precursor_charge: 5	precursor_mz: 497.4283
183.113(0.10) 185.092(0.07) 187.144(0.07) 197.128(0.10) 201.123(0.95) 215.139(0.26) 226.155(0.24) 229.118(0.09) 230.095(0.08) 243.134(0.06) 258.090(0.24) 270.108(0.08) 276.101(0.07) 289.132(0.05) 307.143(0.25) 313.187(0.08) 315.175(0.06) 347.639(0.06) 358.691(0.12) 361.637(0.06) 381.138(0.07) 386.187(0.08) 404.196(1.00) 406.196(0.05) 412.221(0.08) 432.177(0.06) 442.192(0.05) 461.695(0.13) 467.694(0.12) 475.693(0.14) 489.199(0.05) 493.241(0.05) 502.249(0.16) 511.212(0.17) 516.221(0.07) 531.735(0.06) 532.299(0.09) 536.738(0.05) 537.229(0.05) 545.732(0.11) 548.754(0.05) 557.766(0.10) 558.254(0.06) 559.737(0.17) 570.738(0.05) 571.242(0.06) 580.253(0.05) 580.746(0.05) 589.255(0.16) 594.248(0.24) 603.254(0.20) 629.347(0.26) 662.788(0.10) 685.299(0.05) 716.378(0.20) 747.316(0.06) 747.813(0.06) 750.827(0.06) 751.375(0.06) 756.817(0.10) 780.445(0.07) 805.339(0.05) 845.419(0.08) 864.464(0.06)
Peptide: DLELPSQEAPSFQGTESPKPC(+57.02)K and a calcium ion in place of two protons (+37.947 Da), position not fixed by the fragments
Posterior probability: 40%
Matched peaks:
ion	m/z
internal PS	185.092
a(2)+	201.123
internal LE-CO	215.139
internal PK	226.155
b(2)+	229.118
internal PC(+57.02)-CO	230.095
internal LE	243.134
internal PC(+57.02)	258.090
y(2)-H2O+	289.132
y(2)+	307.143
internal SPK	313.187
y(5)++	315.175
y(6)++	358.691
y(3)-H2O+	386.187
y(3)+	404.196
y(9)-H2O++	493.241
y(9)++	502.249
y(10)-NH3++	557.766
y(5)+	629.347
y(6)+	716.378
y(7)+	845.419

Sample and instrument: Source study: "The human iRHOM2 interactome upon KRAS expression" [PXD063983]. Sample source (organism): Homo sapiens. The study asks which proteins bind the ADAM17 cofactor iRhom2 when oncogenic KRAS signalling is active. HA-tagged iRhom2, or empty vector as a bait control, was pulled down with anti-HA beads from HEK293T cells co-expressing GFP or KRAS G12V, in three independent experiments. Sample details: material: cells (anti-HA immunoprecipitate); genotype: HA-iRhom2 wild type; treatment: KRAS G12V expression; medium: DMEM high glucose with 10% FBS; extract: anti-HA pull-down, on-bead tryptic digest. The proteins underwent trypsin digestion. Measured on Q Exactive (HCD).